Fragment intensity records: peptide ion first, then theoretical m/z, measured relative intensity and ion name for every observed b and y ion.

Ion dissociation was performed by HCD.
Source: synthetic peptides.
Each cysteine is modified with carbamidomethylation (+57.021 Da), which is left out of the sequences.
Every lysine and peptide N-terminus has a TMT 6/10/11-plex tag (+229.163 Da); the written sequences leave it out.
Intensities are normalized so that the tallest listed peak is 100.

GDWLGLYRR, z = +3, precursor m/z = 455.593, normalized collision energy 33
175.12|46 y1, 247.65|5 y3²⁺, 287.19|2 b1, 304.19|2 y4²⁺, 331.22|1 y2, 332.70|13 y5²⁺,
389.24|6 y6²⁺, 402.22|100 b2, 482.28|91 y7²⁺, 494.28|10 y3, 539.79|5 y8²⁺, 588.30|77 b3,
595.83|16 b8²⁺, 607.37|2 y4, 664.39|22 y5, 701.38|8 b4, 758.40|24 b5, 777.47|4 y6,
871.49|6 b6, 1034.55|2 b7

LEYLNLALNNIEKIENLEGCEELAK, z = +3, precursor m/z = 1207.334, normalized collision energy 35
343.25|50 b1, 376.28|80 y1, 447.31|50 y2, 472.30|100 b2, 560.40|50 y3, 635.36|70 b3,
689.44|30 y4, 748.44|70 b4, 818.48|20 y5, 862.49|100 b5, 975.57|80 b6, 978.51|10 y6,
994.09|100 b13²⁺, 996.05|50 y13²⁺, 1035.53|90 y7, 1046.61|90 b7, 1050.63|50 b14²⁺, 1060.57|20 y14²⁺,
1115.15|60 b15²⁺, 1117.11|20 y15²⁺, 1159.69|40 b8, 1164.58|60 y8, 1172.17|50 b16²⁺, 1174.13|20 y16²⁺,
1228.71|40 b17²⁺, 1231.15|30 y17²⁺, 1273.74|20 b9, 1277.66|30 y9, 1287.70|30 y18²⁺, 1293.23|40 b18²⁺,
1323.21|40 y19²⁺, 1379.76|20 y20²⁺, 1387.78|20 b10, 1391.70|40 y10, 1436.78|20 y21²⁺, 1493.32|10 y22²⁺,
1500.86|10 b11, 1520.75|30 y11, 1530.80|10 b22²⁺, 1574.85|20 y23²⁺, 1633.83|10 y12, 1639.37|10 y24²⁺

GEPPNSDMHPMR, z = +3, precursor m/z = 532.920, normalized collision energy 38
175.12|24 y1, 202.11|1 y3²⁺, 270.64|9 y4²⁺, 287.19|8 b1, 306.16|4 y2, 336.16|3 y5²⁺,
403.21|71 y3, 416.23|100 b2, 513.29|44 b3, 540.27|19 y4, 591.26|4 y10²⁺, 671.31|17 y5,
724.38|6 b5, 786.34|8 y6, 811.41|2 b6, 873.37|9 y7, 926.44|20 b7, 987.41|6 y8,
1057.48|5 b8, 1084.47|3 y9

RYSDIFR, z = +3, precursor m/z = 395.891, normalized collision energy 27
175.12|23 y1, 193.64|9 b1²⁺, 218.14|1 y3²⁺, 275.17|4 b2²⁺, 318.69|3 b3²⁺, 322.19|26 y2,
376.20|100 b4²⁺, 432.74|23 b5²⁺, 435.27|45 y3, 506.28|19 b6²⁺, 550.30|16 y4, 637.33|8 y5,
751.39|2 b4, 800.39|3 y6, 864.48|3 b5

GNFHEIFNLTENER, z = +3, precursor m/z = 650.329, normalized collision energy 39
175.12|12 y1, 287.19|2 b1, 304.16|2 y2, 343.18|66 b4²⁺, 401.23|17 b2, 407.71|100 b5²⁺,
418.20|8 y3, 464.25|15 b6²⁺, 537.78|3 b7²⁺, 547.25|4 y4, 548.30|66 b3, 594.80|4 b8²⁺,
648.29|13 y5, 685.36|9 b4, 761.38|8 y6, 814.40|5 b5, 875.42|12 y7, 1022.49|15 y8,
1135.57|6 y9, 1264.62|2 y10

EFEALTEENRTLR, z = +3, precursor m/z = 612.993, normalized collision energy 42
175.12|86 y1, 288.20|12 y2, 330.20|35 y5²⁺, 359.21|38 b1, 389.25|15 y3, 394.72|14 y6²⁺,
506.28|30 b2, 509.77|5 y8²⁺, 601.83|18 y10²⁺, 635.32|100 b3, 659.39|5 y5, 706.36|87 b4,
724.86|6 b10²⁺, 739.88|12 y12²⁺, 819.45|23 b5, 831.93|10 b12²⁺, 920.49|9 b6

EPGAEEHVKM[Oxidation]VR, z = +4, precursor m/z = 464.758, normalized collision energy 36
175.12|28 y1, 274.19|6 y2, 338.87|14 y6³⁺, 359.21|95 b1, 381.89|3 y7³⁺, 389.74|19 y4²⁺,
421.22|4 y3, 424.90|2 y8³⁺, 439.28|33 y5²⁺, 456.27|7 b2, 479.27|9 b9³⁺, 490.24|20 b7²⁺,
499.94|4 y11³⁺, 507.81|30 y6²⁺, 513.29|100 b3, 528.28|3 b10³⁺, 539.77|4 b8²⁺, 572.33|19 y7²⁺,
584.32|69 b4, 636.85|11 y8²⁺, 672.37|3 y9²⁺, 700.88|5 y10²⁺, 713.37|45 b5, 718.40|2 b9²⁺,
749.41|2 y11²⁺, 778.48|1 y4, 842.41|35 b6, 979.47|1 b7

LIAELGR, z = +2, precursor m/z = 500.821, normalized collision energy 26
175.12|31 y1, 343.25|27 b1, 345.22|78 y3, 456.34|14 b2, 527.38|16 b3, 545.30|14 y5,
656.42|100 b4, 658.39|34 y6, 769.50|23 b5, 826.52|31 b6

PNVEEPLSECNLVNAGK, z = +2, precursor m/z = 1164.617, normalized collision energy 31
376.28|22 y1, 433.30|31 y2, 441.27|17 b2, 504.33|24 y3, 540.33|27 b3, 618.38|56 y4,
669.38|49 b4, 717.45|20 y5, 765.91|3 y12²⁺, 798.42|100 b5, 830.53|7 y6, 895.47|4 b6,
944.57|8 y7, 1008.56|20 b7, 1095.59|11 b8, 1104.60|16 y8, 1224.63|16 b9, 1233.65|6 y9,
1320.68|22 y10, 1384.66|6 b10, 1498.70|8 b11, 1530.81|50 y12, 1611.79|9 b12, 1659.86|13 y13,
1710.86|14 b13, 1788.90|9 y14, 1895.94|4 b15

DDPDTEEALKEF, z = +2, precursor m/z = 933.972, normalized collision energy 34
345.20|21 b1, 460.22|100 b2, 557.28|1 b3, 652.39|11 y3, 672.30|16 b4, 765.47|6 y4,
773.35|2 b5, 786.91|9 b10²⁺, 836.51|7 y5, 851.43|8 b11²⁺, 902.39|4 b6, 965.55|4 y6,
1031.44|6 b7, 1094.59|2 y7, 1102.47|5 b8, 1195.64|6 y8, 1215.56|3 b9, 1407.72|15 y10,
1522.75|2 y11